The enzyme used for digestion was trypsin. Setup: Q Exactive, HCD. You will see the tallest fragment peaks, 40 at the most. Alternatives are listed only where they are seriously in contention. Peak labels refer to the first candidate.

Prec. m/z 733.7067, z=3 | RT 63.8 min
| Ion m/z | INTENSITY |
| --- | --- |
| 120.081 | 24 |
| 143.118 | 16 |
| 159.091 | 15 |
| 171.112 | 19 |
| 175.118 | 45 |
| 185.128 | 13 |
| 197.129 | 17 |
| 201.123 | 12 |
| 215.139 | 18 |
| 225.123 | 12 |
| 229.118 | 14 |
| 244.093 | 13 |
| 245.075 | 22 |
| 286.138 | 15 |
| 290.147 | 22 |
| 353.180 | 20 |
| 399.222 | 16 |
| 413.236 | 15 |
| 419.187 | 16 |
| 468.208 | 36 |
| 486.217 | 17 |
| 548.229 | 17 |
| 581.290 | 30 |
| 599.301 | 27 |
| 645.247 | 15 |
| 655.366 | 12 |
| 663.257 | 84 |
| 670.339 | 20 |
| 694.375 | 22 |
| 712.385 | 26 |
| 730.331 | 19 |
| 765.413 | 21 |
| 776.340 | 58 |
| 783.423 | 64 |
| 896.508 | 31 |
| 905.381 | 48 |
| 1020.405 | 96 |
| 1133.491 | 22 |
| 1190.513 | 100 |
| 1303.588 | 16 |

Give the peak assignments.
175.12 y1
290.15 y2
419.19 y3
548.23 y4
663.26 y5
776.34 y6
905.38 y7
1020.41 y8
1133.49 y9
1190.51 y10
1303.59 y11
486.22 b4
599.30 b5
712.39 b6
783.42 b7
896.51 b8
645.25 y5-H2O
225.12 b2-H2O
353.18 b3-H2O
468.21 b4-H2O
581.29 b5-H2O
694.38 b6-H2O
765.41 b7-H2O
215.14 a2
143.12 int LG-CO
171.11 int LG
185.13 int IA
201.12 int DI-CO
229.12 int DI
244.09 int QD
245.08 int DE
286.14 int GLD
399.22 int LGLD
413.24 int DIIA

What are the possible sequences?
{"ELQDIIAILGLDELS[Formyl]EEDR": 0.90}

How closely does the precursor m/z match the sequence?
Computed m/z 733.7058, giving +1.3 ppm error.

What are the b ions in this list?
b4, b5, b6, b7 and b8.